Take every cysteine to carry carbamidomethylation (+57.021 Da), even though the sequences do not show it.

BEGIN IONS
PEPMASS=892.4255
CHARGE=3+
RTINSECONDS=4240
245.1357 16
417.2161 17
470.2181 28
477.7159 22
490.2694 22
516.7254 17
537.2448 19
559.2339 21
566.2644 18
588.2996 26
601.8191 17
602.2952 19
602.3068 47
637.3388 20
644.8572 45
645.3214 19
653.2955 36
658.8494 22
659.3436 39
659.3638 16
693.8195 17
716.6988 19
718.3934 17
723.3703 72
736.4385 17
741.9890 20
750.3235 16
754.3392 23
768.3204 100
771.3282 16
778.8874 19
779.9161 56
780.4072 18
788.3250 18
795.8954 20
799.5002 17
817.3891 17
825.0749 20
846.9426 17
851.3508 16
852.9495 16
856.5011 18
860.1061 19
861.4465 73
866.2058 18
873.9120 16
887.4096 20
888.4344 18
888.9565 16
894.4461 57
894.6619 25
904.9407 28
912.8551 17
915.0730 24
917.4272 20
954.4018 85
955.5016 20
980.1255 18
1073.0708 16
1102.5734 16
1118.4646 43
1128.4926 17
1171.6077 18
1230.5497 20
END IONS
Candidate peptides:
#1 NIITHAPNLDNIELYWN(deam)SYNNR: 90%
Modifications: deamidation on N17; Calculated mass: 2674.2776 Da; Cleavages seen: 9 of 21; From protein: Protein NDRG2 (NDRG2, Q9UN36); Location: 219-240; Taxon: Homo sapiens; Measured neutral mass: 2674.255 Da
Identified fragments: y8 2+ = 559.2339; y4 = 566.2644; b11 2+ = 602.3068; y5 = 653.2955; b12 2+ = 658.8494; b13 2+ = 723.3703; y6-H2O = 750.3235; y6 = 768.3204; b14 2+ = 779.9161; b8 = 861.4465; y7 = 954.4018; y9 = 1230.5497

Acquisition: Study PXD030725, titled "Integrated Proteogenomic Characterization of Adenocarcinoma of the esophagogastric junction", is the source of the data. Origin (species): Homo sapiens. Protease used: trypsin. Data were collected on autoflex.